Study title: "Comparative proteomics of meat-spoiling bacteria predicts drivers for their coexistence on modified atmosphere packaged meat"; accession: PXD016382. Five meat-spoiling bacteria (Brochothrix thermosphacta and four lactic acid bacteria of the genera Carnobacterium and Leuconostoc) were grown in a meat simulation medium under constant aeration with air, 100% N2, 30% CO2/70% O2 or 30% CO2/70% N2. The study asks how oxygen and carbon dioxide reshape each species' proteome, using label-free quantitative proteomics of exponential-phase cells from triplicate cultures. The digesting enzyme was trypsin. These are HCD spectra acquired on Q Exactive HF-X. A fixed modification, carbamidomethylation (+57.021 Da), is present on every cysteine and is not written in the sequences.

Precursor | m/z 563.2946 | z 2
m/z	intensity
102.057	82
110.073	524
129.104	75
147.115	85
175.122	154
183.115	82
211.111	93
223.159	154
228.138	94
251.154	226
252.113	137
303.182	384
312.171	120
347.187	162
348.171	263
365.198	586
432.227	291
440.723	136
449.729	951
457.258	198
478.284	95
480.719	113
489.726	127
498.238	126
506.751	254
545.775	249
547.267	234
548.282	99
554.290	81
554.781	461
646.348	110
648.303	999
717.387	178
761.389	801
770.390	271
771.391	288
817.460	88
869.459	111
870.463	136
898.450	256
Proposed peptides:
1. LNHLTDEQR - 99%
Molecular formula: C46H76N16O17
Intensity explained: 74%
Bond coverage: 7 of 8
From protein: Probable DNA-directed RNA polymerase subunit delta (rpoE, A0A1D2LST6)
Protein positions: 3-11
Observed mass: 1124.575 Da
Residues whose order the peaks leave open: T5-D6
Explained peaks: 175.122 y1; 303.182 y2; 432.227 y3; 648.303 y5; 761.389 y6; 898.450 y7; 449.729 y7++; 506.751 y8++; 228.138 b2; 365.198 b3; 478.284 b4; 440.723 y7-H2O++; 498.238 y8-NH3++; 211.111 b2-NH3; 347.187 b3-H2O; 348.171 b3-NH3; 554.290 parent-H2O++; 554.781 parent-NH3++; 223.159 internal HL-CO; 251.154 internal HL; 252.113 internal NH; 102.057 imm. E; 110.073 imm. H